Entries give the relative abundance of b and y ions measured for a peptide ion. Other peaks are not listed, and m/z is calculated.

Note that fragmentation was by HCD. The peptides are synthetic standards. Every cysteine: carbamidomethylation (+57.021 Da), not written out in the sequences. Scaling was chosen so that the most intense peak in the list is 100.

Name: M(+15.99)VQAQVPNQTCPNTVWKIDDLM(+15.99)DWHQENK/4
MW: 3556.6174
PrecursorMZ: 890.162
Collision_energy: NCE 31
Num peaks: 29
247.111 55 b2
261.156 25 y2
328.162 42 y5²⁺
375.170 100 b3
390.198 6 y3
446.207 42 b4
518.257 31 y4
574.265 67 b5
608.774 8 y9²⁺
655.316 41 y5
673.334 96 b6
762.360 12 y18³⁺
841.395 52 y6
844.391 9 y13²⁺
937.431 20 y14²⁺
956.422 39 y7
962.438 48 y23³⁺
986.965 10 y15²⁺
995.460 10 y24³⁺
1103.458 20 y8
1143.036 80 y18²⁺
1216.542 25 y9
1223.052 27 y19²⁺
1273.566 26 b11
1273.576 26 y20²⁺
1331.568 8 y10
1443.153 18 y23²⁺
1446.595 27 y11
1559.679 23 y12

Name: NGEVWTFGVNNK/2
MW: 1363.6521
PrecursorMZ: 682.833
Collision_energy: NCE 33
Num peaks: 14
147.113 15 y1
172.072 49 b2
261.156 10 y2
301.114 100 b3
375.199 33 y3
400.183 10 b4
474.267 8 y4
531.289 34 y5
586.262 4 b5
678.357 33 y6
779.405 46 y7
965.484 48 y8
1064.552 22 y9
1193.595 4 y10

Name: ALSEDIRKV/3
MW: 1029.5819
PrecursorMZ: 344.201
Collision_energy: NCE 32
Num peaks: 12
118.086 16 y1
185.128 10 b2
246.181 17 y2
258.187 10 y4²⁺
315.700 6 y5²⁺
380.222 8 y6²⁺
402.282 25 y3
423.738 14 y7²⁺
515.366 100 y4
630.393 94 y5
759.436 24 y6
846.468 31 y7

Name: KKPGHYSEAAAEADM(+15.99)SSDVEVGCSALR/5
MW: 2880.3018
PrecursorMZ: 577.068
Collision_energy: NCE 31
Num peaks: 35
129.102 17 b2²⁺
175.119 16 y1
223.640 2 y4²⁺
257.197 6 b2
288.203 11 y2
303.655 12 y5²⁺
332.166 6 y6²⁺
356.200 1 b6²⁺
359.240 13 y3
381.700 7 y7²⁺
399.716 1 b7²⁺
423.879 1 b12³⁺
446.272 55 y4
464.238 3 b8²⁺
485.900 4 b14³⁺
499.756 9 b9²⁺
534.912 9 b15³⁺
535.275 24 b10²⁺
563.923 2 b16³⁺
570.793 27 b11²⁺
606.303 35 y5
631.276 10 b18³⁺
635.315 30 b12²⁺
663.324 100 y6
670.833 14 b13²⁺
707.313 2 b20³⁺
728.347 25 b14²⁺
762.393 24 y7
801.865 11 b15²⁺
845.380 4 b16²⁺
888.896 2 b17²⁺
891.435 9 y8
946.410 25 b18²⁺
995.944 6 b19²⁺
1060.465 6 b20²⁺

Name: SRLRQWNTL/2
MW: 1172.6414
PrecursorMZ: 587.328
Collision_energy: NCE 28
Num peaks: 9
132.102 19 y1
233.150 94 y2
244.140 35 b2
321.196 26 b5²⁺
414.235 22 b6²⁺
471.257 60 b7²⁺
521.781 100 b8²⁺
817.432 23 y6
930.516 93 y7

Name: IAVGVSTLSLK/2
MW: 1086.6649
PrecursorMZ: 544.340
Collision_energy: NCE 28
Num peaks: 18
147.113 4 y1
185.128 94 b2
260.197 2 y2
284.197 16 b3
341.218 12 b4
347.229 5 y3
374.234 3 y7²⁺
440.287 5 b5
452.279 37 y9²⁺
460.313 3 y4
487.798 2 y10²⁺
561.361 6 y5
628.366 1 b7
648.393 43 y6
747.461 16 y7
804.483 100 y8
903.551 84 y9
974.588 29 y10

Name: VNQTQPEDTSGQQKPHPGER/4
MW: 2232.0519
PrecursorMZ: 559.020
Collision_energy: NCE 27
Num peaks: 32
175.119 2 y1
199.103 2 y5³⁺
214.119 17 b2
229.622 2 y4²⁺
342.177 8 b3
346.677 2 y6²⁺
378.532 2 y10³⁺
407.543 2 y11³⁺
441.225 5 y12³⁺
443.225 5 b4
458.236 7 y4
479.567 3 y13³⁺
522.582 1 y14³⁺
538.783 1 y9²⁺
554.933 100 y15³⁺
567.294 11 y10²⁺
571.283 10 b5
592.615 11 b16³⁺
595.295 1 y5
597.619 4 y16³⁺
610.810 14 y11²⁺
631.301 9 y17³⁺
661.334 13 y12²⁺
673.987 9 y18³⁺
692.347 6 y6
712.002 4 y19³⁺
718.847 23 y13²⁺
783.369 6 y14²⁺
831.895 67 y15²⁺
888.419 1 b16²⁺
895.924 4 y16²⁺
946.448 6 y17²⁺

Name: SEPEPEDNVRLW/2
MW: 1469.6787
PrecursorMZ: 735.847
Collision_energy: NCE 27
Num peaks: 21
205.097 1 y1
217.082 8 b2
314.135 2 b3
318.181 1 y2
443.177 5 b4
474.282 3 y3
514.762 50 y8²⁺
573.351 1 y4
579.283 1 y9²⁺
627.809 100 y10²⁺
633.802 1 b11²⁺
687.394 4 y5
692.331 1 y11²⁺
802.421 4 y6
931.463 2 y7
997.411 1 b9
1028.516 71 y8
1153.512 1 b10
1157.559 4 y9
1254.611 15 y10
1266.596 1 b11

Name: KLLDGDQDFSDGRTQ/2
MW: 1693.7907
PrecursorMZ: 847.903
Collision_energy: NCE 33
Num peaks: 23
147.076 55 y1
242.186 23 b2
248.124 10 y2
355.270 24 b3
461.247 100 y4
470.297 39 b4
576.274 16 y5
642.346 19 b6
663.306 25 y6
724.344 10 b13²⁺
727.313 10 y13²⁺
774.868 5 b14²⁺
810.374 62 y7
885.431 11 b8
925.401 26 y8
1032.500 6 b9
1053.460 40 y9
1168.487 13 y10
1225.508 53 y11
1234.559 7 b11
1340.535 35 y12
1453.619 17 y13
1566.703 6 y14

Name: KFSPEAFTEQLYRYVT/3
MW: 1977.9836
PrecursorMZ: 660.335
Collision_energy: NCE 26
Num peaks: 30
120.066 31 y1
219.134 6 y2
276.171 2 b2
330.671 3 b6²⁺
363.203 8 b3
382.197 1 y3
404.205 5 b7²⁺
407.727 2 y6²⁺
454.729 11 b8²⁺
471.756 2 y7²⁺
519.251 6 b9²⁺
538.298 10 y4
583.280 12 b10²⁺
586.801 1 y9²⁺
589.298 7 b5
639.822 9 b11²⁺
701.362 46 y5
721.354 1 b12²⁺
799.404 60 b13²⁺
807.404 25 b7
814.446 25 y6
880.936 100 b14²⁺
908.451 12 b8
930.470 51 b15²⁺
942.504 15 y7
1037.494 10 b9
1071.547 5 y8
1165.552 11 b10
1172.595 1 y9
1278.636 1 b11

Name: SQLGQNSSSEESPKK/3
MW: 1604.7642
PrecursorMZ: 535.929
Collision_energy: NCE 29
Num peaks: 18
147.113 4 y1
216.098 51 b2
329.182 7 b3
372.261 5 y3
402.709 3 y7²⁺
459.293 5 y4
489.741 3 y9²⁺
514.262 3 b5
546.762 4 y10²⁺
588.335 3 y5
610.791 3 y11²⁺
639.302 53 y12²⁺
695.844 100 y13²⁺
717.378 5 y6
804.410 10 y7
891.442 10 y8
978.474 5 y9
1092.517 4 y10

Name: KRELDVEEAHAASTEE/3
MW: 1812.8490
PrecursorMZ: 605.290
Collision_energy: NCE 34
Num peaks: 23
148.060 100 y1
277.103 4 y2
285.203 2 b2
321.682 8 b5²⁺
371.216 3 b6²⁺
378.151 1 y3
414.246 1 b3
435.738 3 b7²⁺
500.259 3 b8²⁺
527.330 1 b4
535.777 6 b9²⁺
604.307 43 b10²⁺
639.826 51 b11²⁺
642.357 14 b5
675.344 45 b12²⁺
718.860 11 b13²⁺
741.425 3 b6
769.384 6 b14²⁺
833.905 7 b15²⁺
870.468 4 b7
999.511 6 b8
1070.548 11 b9
1207.607 2 b10

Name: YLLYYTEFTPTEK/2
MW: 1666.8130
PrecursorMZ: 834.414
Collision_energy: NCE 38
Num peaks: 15
147.113 4 y1
276.155 14 y2
277.155 100 b2
377.203 11 y3
390.239 12 b3
474.256 74 y4
553.302 1 b4
575.304 13 y5
722.372 5 y6
851.415 4 y7
952.462 8 y8
1115.526 6 y9
1278.589 3 y10
1391.673 1 y11
1392.672 1 b11

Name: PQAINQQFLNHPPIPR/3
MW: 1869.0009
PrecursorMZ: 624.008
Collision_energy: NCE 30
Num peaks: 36
175.119 7 y1
226.119 47 b2
241.658 2 y4²⁺
272.172 16 y2
290.184 23 y5²⁺
297.156 29 b3
358.714 6 y6²⁺
385.256 1 y3
410.240 8 b4
415.735 5 y7²⁺
472.277 4 y8²⁺
482.309 17 y4
524.283 4 b5
545.811 6 y9²⁺
579.361 100 y5
609.841 6 y10²⁺
646.331 8 b11²⁺
652.341 2 b6
673.870 6 y11²⁺
694.857 2 b12²⁺
716.420 14 y6
730.891 24 y12²⁺
743.383 1 b13²⁺
780.400 5 b7
787.434 17 y13²⁺
799.926 1 b14²⁺
822.952 48 y14²⁺
830.463 11 y7
886.981 9 y15²⁺
927.468 3 b8
943.547 7 y8
1040.552 2 b9
1090.616 6 y9
1154.595 4 b10
1218.674 4 y10
1291.654 2 b11